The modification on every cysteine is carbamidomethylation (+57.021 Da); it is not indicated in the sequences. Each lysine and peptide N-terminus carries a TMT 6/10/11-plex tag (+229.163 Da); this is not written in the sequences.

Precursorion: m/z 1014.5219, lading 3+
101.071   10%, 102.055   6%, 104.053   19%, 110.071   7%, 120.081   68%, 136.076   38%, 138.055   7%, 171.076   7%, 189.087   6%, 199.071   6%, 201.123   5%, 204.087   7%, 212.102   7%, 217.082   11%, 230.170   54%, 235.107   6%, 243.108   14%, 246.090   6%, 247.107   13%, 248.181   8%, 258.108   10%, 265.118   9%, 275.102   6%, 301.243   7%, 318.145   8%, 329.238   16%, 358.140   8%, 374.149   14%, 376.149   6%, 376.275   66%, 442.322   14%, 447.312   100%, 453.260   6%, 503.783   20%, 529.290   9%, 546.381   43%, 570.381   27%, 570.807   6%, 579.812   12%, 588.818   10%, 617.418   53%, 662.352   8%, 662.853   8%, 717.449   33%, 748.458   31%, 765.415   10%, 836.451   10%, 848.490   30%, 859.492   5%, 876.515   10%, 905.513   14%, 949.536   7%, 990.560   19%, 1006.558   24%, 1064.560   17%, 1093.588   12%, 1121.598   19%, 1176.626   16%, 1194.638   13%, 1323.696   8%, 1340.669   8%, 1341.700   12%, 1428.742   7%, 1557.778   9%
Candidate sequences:
1) VLQFMGTSTFSEYTVMNQMAVAK (99%)
Monoisotopic mass: 3040.5478 Da
Mass error: -1.3 ppm
Explained intensity: 81%
Bond coverage: 20 of 22
Residues the ladder does not order: Y13-V15
Ions assigned:
- 376.28: y1
- 447.31: y2
- 546.38: y3
- 617.42: y4
- 748.46: y5
- 876.52: y6
- 990.56: y7
- 1121.60: y8
- 329.24: b1
- 442.32: b2
- 570.38: b3
- 717.45: b4
- 848.49: b5
- 905.51: b6
- 1006.56: b7
- 1093.59: b8
- 1194.64: b9
- 1341.70: b10
- 1428.74: b11
- 1557.78: b12
- 859.49: y6-NH3
- 1176.63: b9-H2O
- 1323.70: b10-H2O
- 301.24: a1
- 171.08: internal TS-H2O
- 189.09: internal TS
- 199.07: internal SE-H2O
- 201.12: internal TV
- 217.08: internal SE
- 235.11: internal FS
- 243.11: internal NQ
- 246.09: internal MN
- 247.11: internal YT-H2O
- 265.12: internal YT
- 374.15: internal MNQ
- 101.07: Imm-Q
- 102.06: Imm-E
- 104.05: Imm-M
- 120.08: Imm-F
- 136.08: Imm-Y
- 230.17: cleaved tag

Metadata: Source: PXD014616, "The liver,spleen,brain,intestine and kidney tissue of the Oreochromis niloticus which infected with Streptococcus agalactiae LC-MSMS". The sample was obtained from Oreochromis niloticus niloticus. Tissue lysis in urea/SDS, reduction, alkylation, trypsin digestion, TMT labelling, pooling, high-pH reversed-phase fractionation, then nanoLC C18 with Q Exactive MS/MS (m/z 350-1300). The sample: fraction: 10. For digestion, trypsin was used. Acquisition details: instrument Q Exactive, fragmentation HCD.